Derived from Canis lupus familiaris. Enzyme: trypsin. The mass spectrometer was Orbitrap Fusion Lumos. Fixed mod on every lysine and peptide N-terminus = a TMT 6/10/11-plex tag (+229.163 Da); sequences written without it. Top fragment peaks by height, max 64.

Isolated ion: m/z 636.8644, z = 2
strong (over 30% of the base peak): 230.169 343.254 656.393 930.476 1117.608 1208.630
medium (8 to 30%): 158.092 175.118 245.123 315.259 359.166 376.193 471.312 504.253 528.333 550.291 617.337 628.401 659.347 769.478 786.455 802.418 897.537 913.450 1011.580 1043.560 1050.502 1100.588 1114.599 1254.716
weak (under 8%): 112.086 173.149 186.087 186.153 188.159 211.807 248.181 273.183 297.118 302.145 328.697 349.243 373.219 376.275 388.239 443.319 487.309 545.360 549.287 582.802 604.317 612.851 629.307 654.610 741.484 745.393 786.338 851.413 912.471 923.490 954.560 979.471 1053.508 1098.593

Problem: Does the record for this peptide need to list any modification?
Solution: Modifications to report: none.

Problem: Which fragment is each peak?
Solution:
y1: 175.118
y4: 376.193
y5: 504.253
y6: 617.337
y7: 745.393
y8: 802.418
y9: 930.476
b1: 343.254
b2: 471.312
b3: 528.333
b4: 656.393
b5: 769.478
b6: 897.537
b7: 954.560
b8: 1011.580
y1-NH3: 158.092
y2-NH3: 245.123
y3-NH3: 302.145
y4-NH3: 359.166
y9-H2O: 912.471
y9-NH3: 913.450
a1: 315.259
a2: 443.319
a4: 628.401
a5: 741.484
internal-QG: 186.087
immonium R-NH3: 112.086
cleaved tag: 230.169

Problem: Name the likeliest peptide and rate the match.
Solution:
1. LQGQLQGGSR 0.99

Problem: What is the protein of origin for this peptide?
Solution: Conserved oligomeric Golgi complex subunit 5 (COG5, A0A8C0P1H8), residues 325 to 334 (other genes whose proteins hold it: 2).

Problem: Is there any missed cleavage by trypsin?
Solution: None present.